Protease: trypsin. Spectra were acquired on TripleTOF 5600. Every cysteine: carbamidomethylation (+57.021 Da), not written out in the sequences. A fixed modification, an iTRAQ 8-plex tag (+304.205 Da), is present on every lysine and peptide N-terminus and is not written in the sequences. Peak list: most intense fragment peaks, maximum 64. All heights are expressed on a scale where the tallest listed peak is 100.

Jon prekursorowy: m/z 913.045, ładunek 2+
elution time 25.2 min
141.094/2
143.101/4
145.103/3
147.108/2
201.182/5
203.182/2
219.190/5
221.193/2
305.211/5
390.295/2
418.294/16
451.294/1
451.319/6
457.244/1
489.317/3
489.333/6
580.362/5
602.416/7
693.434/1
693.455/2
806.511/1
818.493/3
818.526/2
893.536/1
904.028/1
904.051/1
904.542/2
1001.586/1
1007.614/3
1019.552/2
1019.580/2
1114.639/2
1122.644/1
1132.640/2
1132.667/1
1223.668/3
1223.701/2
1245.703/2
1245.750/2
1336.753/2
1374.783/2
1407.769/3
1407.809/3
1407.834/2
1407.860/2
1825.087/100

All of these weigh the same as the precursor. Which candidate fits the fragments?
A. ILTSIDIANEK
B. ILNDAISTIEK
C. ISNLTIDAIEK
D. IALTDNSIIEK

D, peptide IALTDNSIIEK.

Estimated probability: 99%
Fragment matches: 451.319 y1, 580.362 y2, 693.455 y3, 1007.614 y6, 1122.644 y7, 1223.668 y8, 1336.753 y9, 1407.809 y10, 418.294 b1, 489.333 b2, 602.416 b3, 818.493 b5, 1019.580 b7, 1132.640 b8, 1245.750 b9, 1374.783 b10, 1114.639 b8-H2O, 390.295 a1, 904.051 precursor-H2O 2+, 904.542 precursor-NH3 2+, 1825.087 precursor, 305.211 tag ion